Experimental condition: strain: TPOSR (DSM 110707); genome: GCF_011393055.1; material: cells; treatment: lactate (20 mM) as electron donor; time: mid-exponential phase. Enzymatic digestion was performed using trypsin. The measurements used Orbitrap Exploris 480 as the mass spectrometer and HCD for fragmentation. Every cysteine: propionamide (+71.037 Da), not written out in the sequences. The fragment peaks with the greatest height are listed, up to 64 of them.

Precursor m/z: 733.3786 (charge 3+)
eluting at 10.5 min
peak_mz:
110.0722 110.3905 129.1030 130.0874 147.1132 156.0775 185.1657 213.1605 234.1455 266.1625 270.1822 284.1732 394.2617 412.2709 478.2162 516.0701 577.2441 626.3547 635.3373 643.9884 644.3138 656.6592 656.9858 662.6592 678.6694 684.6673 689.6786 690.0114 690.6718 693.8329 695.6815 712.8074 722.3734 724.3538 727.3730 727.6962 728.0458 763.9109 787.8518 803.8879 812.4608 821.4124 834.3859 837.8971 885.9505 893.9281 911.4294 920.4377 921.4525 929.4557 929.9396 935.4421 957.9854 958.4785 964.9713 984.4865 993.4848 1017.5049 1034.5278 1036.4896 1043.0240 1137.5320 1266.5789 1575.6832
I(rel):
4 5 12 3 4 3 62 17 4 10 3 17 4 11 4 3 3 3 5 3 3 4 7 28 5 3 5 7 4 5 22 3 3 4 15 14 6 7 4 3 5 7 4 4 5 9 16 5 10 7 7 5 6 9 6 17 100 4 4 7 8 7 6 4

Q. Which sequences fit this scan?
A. LVGSAEDKEGREDVSVDKHK 0.99

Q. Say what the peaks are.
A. y18++ at 993.4848, a2 at 185.1657, y18+++ at 662.6592, y19+++ at 695.6815, y18-H2O++ at 984.4865, b2 at 213.1605, y2 at 284.1732, b9-H2O at 911.4294, parent-H2O+++ at 727.3730, parent-NH3+++ at 727.6962, y1-H2O at 129.1030, y3 at 412.2709, y2-H2O at 266.1625, y16++ at 921.4525, b17++ at 893.9281, b18++ 13C at 958.4785, y19++ at 1043.0240, b9 at 929.4557, y14++ at 821.4124, y13++ at 763.9109, b18++ at 957.9854, y17++ at 964.9713, y15++ at 885.9505, b13++ at 693.8329, y7 at 812.4608, y11++ at 635.3373, b19-H2O++ at 1017.5049, y1 at 147.1132, immonium H at 110.0722, y5 at 626.3547, y1-NH3 at 130.0874, b3 at 270.1822